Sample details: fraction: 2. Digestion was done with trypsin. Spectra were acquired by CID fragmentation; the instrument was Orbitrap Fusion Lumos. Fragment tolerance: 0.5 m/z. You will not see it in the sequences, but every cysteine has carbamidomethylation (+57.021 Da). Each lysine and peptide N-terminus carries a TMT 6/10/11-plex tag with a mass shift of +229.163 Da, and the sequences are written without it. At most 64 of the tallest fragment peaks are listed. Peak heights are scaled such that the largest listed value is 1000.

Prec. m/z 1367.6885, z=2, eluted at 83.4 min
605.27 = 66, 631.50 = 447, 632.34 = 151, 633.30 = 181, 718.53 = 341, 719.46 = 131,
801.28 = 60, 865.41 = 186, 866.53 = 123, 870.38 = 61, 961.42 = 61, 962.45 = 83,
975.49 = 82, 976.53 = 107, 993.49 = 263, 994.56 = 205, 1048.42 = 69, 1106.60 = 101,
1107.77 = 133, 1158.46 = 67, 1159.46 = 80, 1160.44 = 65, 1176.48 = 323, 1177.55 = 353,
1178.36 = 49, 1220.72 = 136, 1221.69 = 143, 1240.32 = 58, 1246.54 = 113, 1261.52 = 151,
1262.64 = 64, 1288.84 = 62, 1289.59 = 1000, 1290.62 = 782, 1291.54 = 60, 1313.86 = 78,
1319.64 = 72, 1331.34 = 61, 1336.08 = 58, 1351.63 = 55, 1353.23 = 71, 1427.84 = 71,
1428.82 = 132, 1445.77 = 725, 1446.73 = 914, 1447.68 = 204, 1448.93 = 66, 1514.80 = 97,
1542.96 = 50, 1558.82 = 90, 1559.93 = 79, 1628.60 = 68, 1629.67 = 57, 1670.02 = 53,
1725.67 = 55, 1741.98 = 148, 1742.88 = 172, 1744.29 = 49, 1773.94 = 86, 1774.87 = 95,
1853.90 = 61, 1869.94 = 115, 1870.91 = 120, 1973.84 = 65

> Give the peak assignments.
631.50,y4
718.53,y5
865.41,y6
993.49,y7
1106.60,y8
1220.72,y9
1445.77,y11
1558.82,y12
1773.94,y14
633.30,b3
801.28,b5
961.42,b6
1048.42,b7
1176.48,b8
1289.59,b9
1514.80,b11
1741.98,b13
1869.94,b14
975.49,y7-H2O
976.53,y7-NH3
1427.84,y11-H2O
1428.82,y11-NH3
1670.02,y13-NH3
1158.46,b8-H2O
1159.46,b8-NH3
605.27,a3
1261.52,a9
632.34,y4 isotope
719.46,y5 isotope
866.53,y6 isotope
994.56,y7 isotope
1160.44,b8-NH3 isotope
1290.62,b9 isotope
1559.93,y12 isotope
1742.88,b13 isotope
1774.87,y14 isotope
1870.91,b14 isotope

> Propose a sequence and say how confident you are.
ENCPACSQLPQNIQFSPSAK
P(correct): 99%